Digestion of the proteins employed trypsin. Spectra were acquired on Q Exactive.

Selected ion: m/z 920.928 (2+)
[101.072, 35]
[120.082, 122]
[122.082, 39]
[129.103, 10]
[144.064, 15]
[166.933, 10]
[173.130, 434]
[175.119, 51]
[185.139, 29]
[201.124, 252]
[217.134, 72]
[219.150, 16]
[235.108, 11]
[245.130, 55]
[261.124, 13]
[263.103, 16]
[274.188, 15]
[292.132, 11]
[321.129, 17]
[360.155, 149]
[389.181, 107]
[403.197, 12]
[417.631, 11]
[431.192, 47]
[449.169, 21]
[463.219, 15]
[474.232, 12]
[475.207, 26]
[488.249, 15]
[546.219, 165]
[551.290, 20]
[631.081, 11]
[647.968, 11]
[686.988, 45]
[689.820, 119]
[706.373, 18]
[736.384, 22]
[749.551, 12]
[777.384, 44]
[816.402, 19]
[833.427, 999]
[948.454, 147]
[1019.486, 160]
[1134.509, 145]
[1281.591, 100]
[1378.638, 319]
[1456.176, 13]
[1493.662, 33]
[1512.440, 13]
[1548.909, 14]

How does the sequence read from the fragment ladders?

The 2+ precursor ion, m/z 920.928, has neutral mass 1839.841 Da.

We read the y series from the C-terminus, starting from water plus a proton (19.018):
y1 175.119: +156.101 = R
y2 274.188: +99.069 = V
y4 551.290: +277.102 = a gap that could be N + Y
y6 736.384: +185.094 = a gap that could be A + N, or G + Q
y7 833.427: +97.043 = P
y8 948.454: +115.027 = D
y9 1019.486: +71.032 = A
y10 1134.509: +115.023 = D
y11 1281.591: +147.082 = F
y12 1378.638: +97.047 = P
y13 1493.662: +115.024 = D
Taking the last y ion from MH+ leaves 347.19 = a gap (residues unknown)

b ions in order from the N-terminus, measured from a proton (1.007):
b2 201.124: +200.117 = a gap that could be L/I + S, or T + V
b4 463.219: +262.095 = a gap that could be D + F, or M + M

Between the cleavages of b 201.124 and y 1493.662, by the precursor mass: 147.07 = F

Combined: [200.117 Da]FDPFDADP[185.094 Da][277.102 Da]VR. These steps give only the mass of each gap.

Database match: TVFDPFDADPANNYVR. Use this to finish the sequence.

200.117: TV, 200.116 by calculation
185.094: AN, 185.080 by calculation
277.102: NY, 277.106 by calculation
The peptide's calculated mass is 1839.843 Da.

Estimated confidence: 99%
Peak assignments: 175.119 [y1] | 274.188 [y2] | 551.290 [y4] | 736.384 [y6] | 833.427 [y7] | 948.454 [y8] | 1019.486 [y9] | 1134.509 [y10] | 1281.591 [y11] | 1378.638 [y12] | 689.820 [y12^2] | 1493.662 [y13] | 201.124 [b2] | 463.219 [b4] | 816.402 [y7-17] | 173.130 [a2] | 217.134 [PF-28 internal] | 235.108 [FD-28 internal] | 245.130 [PF internal] | 263.103 [FD internal] | 360.155 [FDP internal] | 431.192 [PFDA internal] | 449.169 [FDAD internal] | 546.219 [PFDAD internal] | 120.082 [imm(F)]